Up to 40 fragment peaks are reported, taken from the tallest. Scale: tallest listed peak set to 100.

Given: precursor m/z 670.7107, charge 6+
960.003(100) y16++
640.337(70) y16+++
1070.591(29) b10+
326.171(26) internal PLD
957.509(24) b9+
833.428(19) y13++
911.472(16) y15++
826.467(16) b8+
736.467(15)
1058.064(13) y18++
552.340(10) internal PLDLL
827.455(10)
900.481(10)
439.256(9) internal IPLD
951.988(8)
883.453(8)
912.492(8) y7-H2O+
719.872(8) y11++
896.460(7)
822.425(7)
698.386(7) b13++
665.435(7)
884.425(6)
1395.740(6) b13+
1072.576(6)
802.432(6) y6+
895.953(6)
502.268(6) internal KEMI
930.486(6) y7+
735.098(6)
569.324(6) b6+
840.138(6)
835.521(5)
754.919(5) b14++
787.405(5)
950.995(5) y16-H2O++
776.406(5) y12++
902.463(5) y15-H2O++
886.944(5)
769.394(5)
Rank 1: GILDAVKEMIPLDLLLAVPVPGVNIEEHLQLRQEEK
Assignment confidence: 0.90
Modifications: none
Molecular formula: C181H304N46O54S
Cleavages seen: 14 of 35
Protein match: E3 ubiquitin-protein ligase MYCBP2 (Mycbp2, Q7TPH6)
Species: Mus musculus
Order not fixed by the main ion series: G1-V6, K7-E8, P11-D13, L15-V18, P19-V20, G22-V23, E26-L29, L31-K36

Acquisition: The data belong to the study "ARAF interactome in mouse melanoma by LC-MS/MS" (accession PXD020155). The biological material was derived from Mus musculus. Conditions of this sample: strain: NRAS-mutated mouse melanoma cells; material: cultured melanoma cells; medium: HAM F-12 with 10% fetal bovine serum; extract: anti-ARAF immunoprecipitation, on-bead tryptic digest. Digestion of the proteins employed trypsin. Instrument: Q Exactive HF-X; fragmentation: HCD.